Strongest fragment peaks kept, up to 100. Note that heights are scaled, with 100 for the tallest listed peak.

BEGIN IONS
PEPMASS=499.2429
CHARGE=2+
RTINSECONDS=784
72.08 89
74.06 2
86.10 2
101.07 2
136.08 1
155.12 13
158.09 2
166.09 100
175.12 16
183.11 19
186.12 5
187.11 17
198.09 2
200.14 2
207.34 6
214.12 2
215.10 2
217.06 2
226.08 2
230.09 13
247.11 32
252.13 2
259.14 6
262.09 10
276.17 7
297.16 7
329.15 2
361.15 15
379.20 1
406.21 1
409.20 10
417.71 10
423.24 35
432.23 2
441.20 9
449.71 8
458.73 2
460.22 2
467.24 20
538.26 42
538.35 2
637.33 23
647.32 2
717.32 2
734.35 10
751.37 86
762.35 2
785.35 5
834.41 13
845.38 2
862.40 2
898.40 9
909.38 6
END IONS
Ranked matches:
1. VM(ox)NVDFTR	secure, 99%
Elemental formula: C42H68N12O14S; Calculated monoisotopic mass: 996.4699 Da; Mass error: +1.4 ppm; Explained intensity: 72%; Backbone bonds with an ion: 7 of 7; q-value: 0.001; From protein: Ubl carboxyl-terminal hydrolase 18 (USP18, Q9UMW8); Residues: 74-81; Protein's organism: Homo sapiens; Specificity: one end was not made by the enzyme; Residues the ladder does not order: none
Matched peaks: 72.08 imm(V), 751.37 y6, 538.26 y4, 423.24 y3, 247.11 b2, 637.33 y5, 467.24 precursor-CH4SO^2+, 183.11 b2-CH4SO, 187.11 int(VD-CO), 175.12 y1, 361.15 b3, 834.41 y7-CH4SO, 734.35 y6-NH3, 262.09 int(M(ox)N), 417.71 y7-CH4SO^2+, 441.20 y7-NH3^2+, 449.71 y7^2+, 276.17 y2, 297.16 b3-CH4SO, 259.14 y2-NH3, 186.12 int(NV-CO), 214.12 int(NV), 329.15 int(NVD), 158.09 y1-NH3, 74.06 imm(T), 460.22 b4, 215.10 int(VD), 432.23 a4, 406.21 y3-NH3

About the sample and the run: The sample analysed here came from Homo sapiens. The sample: strain: HEK293T; material: cells (immunoprecipitate gel band); extract: anti-FLAG immunoprecipitation. The proteins were cleaved with trypsin. MS instrument: Q Exactive HF | fragmentation: HCD.